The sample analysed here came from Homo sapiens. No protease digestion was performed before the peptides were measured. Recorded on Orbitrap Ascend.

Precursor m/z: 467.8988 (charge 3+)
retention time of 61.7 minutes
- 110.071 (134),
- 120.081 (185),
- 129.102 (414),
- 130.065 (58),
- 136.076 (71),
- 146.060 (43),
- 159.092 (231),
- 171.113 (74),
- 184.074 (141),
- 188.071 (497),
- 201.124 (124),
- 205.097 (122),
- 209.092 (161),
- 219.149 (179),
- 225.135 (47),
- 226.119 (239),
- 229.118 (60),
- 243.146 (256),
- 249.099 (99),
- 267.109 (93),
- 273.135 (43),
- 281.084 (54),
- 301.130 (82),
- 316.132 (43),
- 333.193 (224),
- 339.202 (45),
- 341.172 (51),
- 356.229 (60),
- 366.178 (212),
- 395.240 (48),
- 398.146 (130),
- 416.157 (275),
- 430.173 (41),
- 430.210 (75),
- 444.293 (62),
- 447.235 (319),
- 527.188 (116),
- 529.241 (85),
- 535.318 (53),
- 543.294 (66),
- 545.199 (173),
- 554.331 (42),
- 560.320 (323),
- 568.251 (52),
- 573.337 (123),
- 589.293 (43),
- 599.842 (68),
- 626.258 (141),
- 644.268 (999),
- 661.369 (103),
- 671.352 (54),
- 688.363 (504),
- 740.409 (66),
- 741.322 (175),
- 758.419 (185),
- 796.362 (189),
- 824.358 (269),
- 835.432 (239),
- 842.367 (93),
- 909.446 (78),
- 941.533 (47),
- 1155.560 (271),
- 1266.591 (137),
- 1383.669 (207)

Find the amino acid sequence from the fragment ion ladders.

Neutral precursor mass: 1400.675 Da, from m/z 467.8988 at charge 3+.

Stepping through the y ions from the C-terminus, beginning from water plus a proton (19.018):
y1 205.097: +186.079 = W
y2 333.193: +128.096 = K
y3 447.235: +114.042 = N
y4 560.320: +113.085 = L/I
y5 661.369: +101.049 = T
y6 758.419: +97.050 = P
From the end of the y ladder to the whole peptide (MH+): 643.26 = a gap, not read here

We read the b series from the N-terminus, starting from a proton (1.007):
b2 229.118: +228.111 = a mass that would fit D + L/I, or E + V, or M + P
b3 366.178: +137.060 = H
b4 529.241: +163.063 = Y
b5 644.268: +115.027 = D
b6 741.322: +97.054 = P
b7 842.367: +101.045 = T

The steps fix <228.111>HYDPTLNKW, where a mass stands for residues that they leave open. L = Leu or Ile.

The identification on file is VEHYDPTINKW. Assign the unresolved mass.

The gap of 228.111 is VE, calculated 228.111.
Peptide mass: 1400.672 Da (calculated).

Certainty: 0.99
Annotated peaks: 205.097 = y1, 333.193 = y2, 447.235 = y3, 560.320 = y4, 661.369 = y5, 758.419 = y6, 229.118 = b2, 366.178 = b3, 529.241 = b4, 644.268 = b5, 741.322 = b6, 842.367 = b7, 430.210 = y3-NH3, 543.294 = y4-NH3, 740.409 = y6-H2O, 1155.560 = y9-H2O, 626.258 = b5-H2O, 824.358 = b7-H2O, 201.124 = a2, 243.146 = int. NK, 249.099 = int. EH-H2O, 267.109 = int. EH, 273.135 = int. HY-CO, 301.130 = int. HY, 356.229 = int. INK, 416.157 = int. HYD, 430.173 = int. EHY, 545.199 = int. EHYD, 554.331 = int. PTINK, 110.071 = imm(H), 136.076 = imm(Y), 159.092 = imm(W)